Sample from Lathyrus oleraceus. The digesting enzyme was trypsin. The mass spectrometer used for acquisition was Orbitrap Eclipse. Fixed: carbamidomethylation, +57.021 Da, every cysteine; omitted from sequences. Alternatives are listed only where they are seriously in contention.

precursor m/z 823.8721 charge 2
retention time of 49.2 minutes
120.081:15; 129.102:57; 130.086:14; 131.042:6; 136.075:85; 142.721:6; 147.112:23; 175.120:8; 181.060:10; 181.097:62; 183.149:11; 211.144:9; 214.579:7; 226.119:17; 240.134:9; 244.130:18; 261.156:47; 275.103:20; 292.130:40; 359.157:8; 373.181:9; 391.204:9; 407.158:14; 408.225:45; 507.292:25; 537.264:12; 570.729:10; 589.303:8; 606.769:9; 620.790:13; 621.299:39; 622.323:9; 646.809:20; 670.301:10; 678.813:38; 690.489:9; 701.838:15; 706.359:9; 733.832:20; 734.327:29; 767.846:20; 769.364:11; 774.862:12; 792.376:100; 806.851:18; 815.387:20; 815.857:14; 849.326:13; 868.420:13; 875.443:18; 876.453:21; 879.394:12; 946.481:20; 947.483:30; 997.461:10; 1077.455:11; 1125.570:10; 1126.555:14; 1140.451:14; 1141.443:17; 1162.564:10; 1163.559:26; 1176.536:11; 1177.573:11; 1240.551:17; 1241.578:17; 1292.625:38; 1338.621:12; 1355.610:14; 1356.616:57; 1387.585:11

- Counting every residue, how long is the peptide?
  It contains 13 residues.

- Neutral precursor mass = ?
  Computed: 1645.730 Da. Method: (m/z − 1.00728) × 2.

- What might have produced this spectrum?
  YQN[Deamidated]DKEVM[Oxidation]DVFNK, probability 0.98

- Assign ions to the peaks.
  {"147.11": "y1", "261.16": "y2", "408.23": "y3", "507.29": "y4", "622.32": "y5", "769.36": "y6", "868.42": "y7", "997.46": "y8", "1125.57": "y9", "620.79": "y10 2+", "1355.61": "y11", "292.13": "b2", "407.16": "b3", "1140.45": "b9", "570.73": "b9 2+", "129.10": "y1-H2O", "130.09": "y1-NH3", "244.13": "y2-NH3", "391.20": "y3-NH3", "733.83": "y12-NH3 2+", "275.10": "b2-NH3", "359.16": "int N[Deamidated]DK", "120.08": "imm(F)", "136.08": "imm(Y)"}

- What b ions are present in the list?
  b2, b3 and b9.